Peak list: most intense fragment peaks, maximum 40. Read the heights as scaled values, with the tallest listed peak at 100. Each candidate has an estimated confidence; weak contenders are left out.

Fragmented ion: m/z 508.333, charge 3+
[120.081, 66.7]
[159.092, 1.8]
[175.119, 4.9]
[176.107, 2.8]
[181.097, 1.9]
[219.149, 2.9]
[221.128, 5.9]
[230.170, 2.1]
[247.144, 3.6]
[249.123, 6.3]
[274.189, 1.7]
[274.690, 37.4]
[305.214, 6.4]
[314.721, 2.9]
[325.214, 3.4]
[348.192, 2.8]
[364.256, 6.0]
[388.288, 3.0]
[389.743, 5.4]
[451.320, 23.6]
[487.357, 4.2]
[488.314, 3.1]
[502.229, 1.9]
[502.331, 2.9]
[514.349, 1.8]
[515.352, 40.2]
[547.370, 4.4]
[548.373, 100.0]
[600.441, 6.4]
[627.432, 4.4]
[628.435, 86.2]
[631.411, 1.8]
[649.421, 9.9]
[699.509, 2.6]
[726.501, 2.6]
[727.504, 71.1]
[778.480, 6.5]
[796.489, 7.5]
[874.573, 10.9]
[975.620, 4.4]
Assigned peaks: 120.081: imm. F | 219.149: internal VF-CO | 221.128: internal FT-CO | 247.144: internal VF | 249.123: internal FT | 274.690: y(2) 2+ | 305.214: intact tag | 325.214: y(3) 2+ | 348.192: internal VFT | 389.743: y(4)-H2O 2+ | 451.320: y(1) | 487.357: a(2) | 502.331: parent-H2O 3+ | 515.352: b(2) | 548.373: y(2) | 600.441: a(3) | 628.435: b(3) | 631.411: y(3)-H2O | 649.421: y(3) | 699.509: a(4) | 727.504: b(4) | 778.480: y(4)-H2O | 796.489: y(4) | 874.573: b(5) | 975.620: b(6)
Top hit: [+304.2071]-PLIVFTPK[+304.2071]
Certainty: firm
PTMs: a TMTpro tag on the N-terminus and a TMTpro tag on K8
Formula: C62[13C]14H125N11[15N]4O16
Calculated mass: 1521.9780 Da
Share of listed intensity explained: 92%
Cleavages seen: 6 of 7
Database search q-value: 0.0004
Measured neutral mass: 1521.977 Da
Stretches of unproven order: P1-L2

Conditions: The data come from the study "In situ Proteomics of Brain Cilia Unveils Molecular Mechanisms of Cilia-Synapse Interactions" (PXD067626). The biological source of the sample is Mus musculus. Conditions of this sample: extract: streptavidin-enriched biotinylated proteins; fraction: fraction 11. The proteins had been digested by trypsin. The fragments were produced by HCD.